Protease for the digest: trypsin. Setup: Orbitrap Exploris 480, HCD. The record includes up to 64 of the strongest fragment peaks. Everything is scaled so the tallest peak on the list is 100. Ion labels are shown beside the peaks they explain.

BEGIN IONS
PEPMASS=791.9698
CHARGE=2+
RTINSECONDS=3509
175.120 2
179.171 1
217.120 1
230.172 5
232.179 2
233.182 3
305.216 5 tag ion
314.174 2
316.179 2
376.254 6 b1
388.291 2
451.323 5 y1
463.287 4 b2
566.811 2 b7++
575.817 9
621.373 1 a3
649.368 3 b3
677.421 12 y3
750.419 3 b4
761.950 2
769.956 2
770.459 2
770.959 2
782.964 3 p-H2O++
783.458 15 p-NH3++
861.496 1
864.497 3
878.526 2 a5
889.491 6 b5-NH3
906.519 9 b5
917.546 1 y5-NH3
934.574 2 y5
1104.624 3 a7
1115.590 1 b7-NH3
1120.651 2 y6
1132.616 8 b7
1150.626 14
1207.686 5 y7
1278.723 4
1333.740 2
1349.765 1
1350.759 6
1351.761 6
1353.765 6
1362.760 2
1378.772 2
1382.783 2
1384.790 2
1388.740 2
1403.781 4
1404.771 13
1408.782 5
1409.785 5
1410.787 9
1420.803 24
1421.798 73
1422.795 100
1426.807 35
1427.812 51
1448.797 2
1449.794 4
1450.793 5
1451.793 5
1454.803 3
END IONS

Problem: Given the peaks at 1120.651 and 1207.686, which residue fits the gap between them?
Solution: The gap comes to 87.035. The residue that fits is serine (S), residue mass 87.032.

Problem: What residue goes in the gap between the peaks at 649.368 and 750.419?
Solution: The difference is 101.051, which corresponds to threonine (T), residue mass 101.048.

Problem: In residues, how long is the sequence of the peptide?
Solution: Its length is 8 residues.

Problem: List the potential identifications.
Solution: [TMTpro]-ASWTRPEK[TMTpro] (99%)

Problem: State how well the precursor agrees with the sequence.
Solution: From the calculated m/z, 791.9635, an error of +8.0 ppm follows.